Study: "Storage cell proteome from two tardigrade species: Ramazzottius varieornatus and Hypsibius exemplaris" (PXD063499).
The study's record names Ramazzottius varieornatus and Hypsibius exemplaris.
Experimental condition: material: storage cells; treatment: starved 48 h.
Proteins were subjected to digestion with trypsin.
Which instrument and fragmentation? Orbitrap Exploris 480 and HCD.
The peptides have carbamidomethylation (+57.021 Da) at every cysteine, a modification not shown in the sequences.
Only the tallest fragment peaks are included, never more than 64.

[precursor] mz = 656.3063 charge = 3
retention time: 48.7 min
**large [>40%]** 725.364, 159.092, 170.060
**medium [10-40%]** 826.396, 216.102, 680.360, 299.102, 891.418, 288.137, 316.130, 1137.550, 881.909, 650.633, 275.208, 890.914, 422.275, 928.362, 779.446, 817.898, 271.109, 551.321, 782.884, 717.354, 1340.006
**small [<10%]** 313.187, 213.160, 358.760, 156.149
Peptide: WESDPSKDENVEEFKK
Certainty: 0.99
Modifications: none | Calculated mass: 1965.8956 Da | Mass error: +0.7 ppm | Bonds covered: 9 of 15 | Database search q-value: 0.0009 | From protein: Secretory-abundant heat soluble protein 2 (SAHS2, J7MAN2) | Location: 40-55 | Species: Ramazzottius varieornatus
Interpreted peaks:
* 159.092 = immonium W
* 275.208 = y2
* 288.137 = a2
* 313.187 = int PSK
* 316.130 = b2
* 422.275 = y3
* 551.321 = y4
* 650.633 = precursor-NH3+++
* 680.360 = y5
* 725.364 = y12++
* 782.884 = y13++
* 826.396 = y14++
* 881.909 = y15-H2O++
* 890.914 = y15++
* 891.418 = y15++ iso1
* 928.362 = b8-NH3
* 1137.550 = y9